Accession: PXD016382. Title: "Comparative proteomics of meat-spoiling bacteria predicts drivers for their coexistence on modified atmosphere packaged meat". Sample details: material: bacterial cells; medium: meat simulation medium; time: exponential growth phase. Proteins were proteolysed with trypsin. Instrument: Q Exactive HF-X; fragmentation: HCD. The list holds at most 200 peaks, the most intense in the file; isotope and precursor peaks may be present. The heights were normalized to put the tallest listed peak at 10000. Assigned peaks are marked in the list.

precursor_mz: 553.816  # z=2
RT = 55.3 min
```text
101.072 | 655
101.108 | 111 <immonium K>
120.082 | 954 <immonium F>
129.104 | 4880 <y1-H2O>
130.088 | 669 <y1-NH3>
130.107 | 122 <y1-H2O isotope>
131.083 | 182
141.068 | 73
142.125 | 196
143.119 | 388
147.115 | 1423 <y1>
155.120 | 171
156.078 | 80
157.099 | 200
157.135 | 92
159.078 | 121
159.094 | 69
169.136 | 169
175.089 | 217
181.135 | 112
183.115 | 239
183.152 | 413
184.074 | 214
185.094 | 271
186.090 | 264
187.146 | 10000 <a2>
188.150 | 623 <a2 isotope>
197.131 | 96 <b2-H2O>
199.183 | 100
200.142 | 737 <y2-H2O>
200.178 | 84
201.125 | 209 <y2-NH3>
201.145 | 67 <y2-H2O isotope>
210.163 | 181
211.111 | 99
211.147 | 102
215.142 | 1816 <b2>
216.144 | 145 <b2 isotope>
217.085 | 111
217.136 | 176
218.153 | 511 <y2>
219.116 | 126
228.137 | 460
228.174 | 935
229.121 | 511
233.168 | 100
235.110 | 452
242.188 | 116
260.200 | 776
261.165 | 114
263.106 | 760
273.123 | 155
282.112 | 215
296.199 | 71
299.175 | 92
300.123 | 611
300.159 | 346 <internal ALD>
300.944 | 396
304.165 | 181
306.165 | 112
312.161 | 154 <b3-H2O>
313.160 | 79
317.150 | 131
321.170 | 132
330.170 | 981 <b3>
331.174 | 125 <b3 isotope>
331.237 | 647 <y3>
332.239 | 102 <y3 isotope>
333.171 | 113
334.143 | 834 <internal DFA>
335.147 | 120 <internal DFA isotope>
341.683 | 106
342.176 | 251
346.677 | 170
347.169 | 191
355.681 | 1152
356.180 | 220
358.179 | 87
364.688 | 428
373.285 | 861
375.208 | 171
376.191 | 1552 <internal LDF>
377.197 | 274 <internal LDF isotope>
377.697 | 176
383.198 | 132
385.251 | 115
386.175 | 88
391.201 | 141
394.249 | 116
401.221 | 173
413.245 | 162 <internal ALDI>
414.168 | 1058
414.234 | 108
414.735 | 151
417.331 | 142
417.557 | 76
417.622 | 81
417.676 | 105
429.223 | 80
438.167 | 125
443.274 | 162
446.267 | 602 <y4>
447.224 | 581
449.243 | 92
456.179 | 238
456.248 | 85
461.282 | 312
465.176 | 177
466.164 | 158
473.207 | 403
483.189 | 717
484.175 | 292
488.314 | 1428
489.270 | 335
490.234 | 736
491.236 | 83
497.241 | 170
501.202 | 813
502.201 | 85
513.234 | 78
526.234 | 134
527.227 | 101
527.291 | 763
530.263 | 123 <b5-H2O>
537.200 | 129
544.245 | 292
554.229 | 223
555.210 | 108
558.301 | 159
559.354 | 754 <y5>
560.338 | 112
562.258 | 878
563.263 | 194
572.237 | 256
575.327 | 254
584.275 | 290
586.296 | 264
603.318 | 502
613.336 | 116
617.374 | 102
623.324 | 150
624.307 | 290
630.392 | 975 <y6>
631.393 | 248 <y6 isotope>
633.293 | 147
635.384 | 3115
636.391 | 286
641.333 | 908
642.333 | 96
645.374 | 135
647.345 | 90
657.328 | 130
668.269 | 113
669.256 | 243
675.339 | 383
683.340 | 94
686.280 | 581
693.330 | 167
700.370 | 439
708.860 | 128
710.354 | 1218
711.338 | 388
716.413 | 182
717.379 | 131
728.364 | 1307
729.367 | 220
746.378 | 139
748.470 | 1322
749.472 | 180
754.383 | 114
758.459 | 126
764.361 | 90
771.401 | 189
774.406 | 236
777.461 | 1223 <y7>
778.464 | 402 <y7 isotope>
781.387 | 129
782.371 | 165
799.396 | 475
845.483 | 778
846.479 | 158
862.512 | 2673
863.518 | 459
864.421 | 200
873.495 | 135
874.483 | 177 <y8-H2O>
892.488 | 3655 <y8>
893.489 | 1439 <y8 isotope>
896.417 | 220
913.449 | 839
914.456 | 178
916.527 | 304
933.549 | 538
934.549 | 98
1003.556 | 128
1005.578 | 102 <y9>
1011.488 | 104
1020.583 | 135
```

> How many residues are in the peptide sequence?
Residues: 10.

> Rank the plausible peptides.
TLDFALDIAK 99%
Likely interfering peptide: KVPSDNSANLFDLIK, charge 3, m/z 554.31; its peaks: b2 228.17, y2 260.20, y3 373.29, y4 488.31, b5 527.29, y5 635.38, b6 641.33, b7 728.36, y6 748.47, y7 862.51, b9 913.45, y8 933.55, y9 1020.58